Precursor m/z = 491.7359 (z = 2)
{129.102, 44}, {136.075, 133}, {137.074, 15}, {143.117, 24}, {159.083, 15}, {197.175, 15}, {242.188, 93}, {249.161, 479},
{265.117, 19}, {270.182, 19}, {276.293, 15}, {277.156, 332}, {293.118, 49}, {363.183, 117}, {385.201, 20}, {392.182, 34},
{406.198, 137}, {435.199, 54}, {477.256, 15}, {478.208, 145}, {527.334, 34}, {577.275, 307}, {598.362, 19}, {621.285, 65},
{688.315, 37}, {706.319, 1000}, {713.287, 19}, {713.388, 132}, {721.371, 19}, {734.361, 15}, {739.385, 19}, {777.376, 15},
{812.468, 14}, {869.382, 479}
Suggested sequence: IYEVDGMR, confident, 99%
Modifications: none
Precursor mass error: -1.7 ppm
Share of listed intensity explained: 82%
Bond coverage: 5 of 7
Observed mass: 981.457 Da
Order taken from the database: G6-R8
Marked peaks:
363.18	y3
478.21	y4
577.28	y5
706.32	y6
869.38	y7
435.20	y7(2+)
277.16	b2
406.20	b3
688.32	y6-H2O
249.16	a2
392.18	YEV internal
136.08	Y immonium

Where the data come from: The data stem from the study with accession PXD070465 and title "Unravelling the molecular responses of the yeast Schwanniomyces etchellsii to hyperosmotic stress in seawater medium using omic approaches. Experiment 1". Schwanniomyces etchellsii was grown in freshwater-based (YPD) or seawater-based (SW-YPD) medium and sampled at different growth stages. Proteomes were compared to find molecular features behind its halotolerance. Sample conditions: organism: Schwanniomyces etchellsii; strain: CECT 11406; material: yeast cells. The protease used was trypsin. Data were collected on TripleTOF 6600+.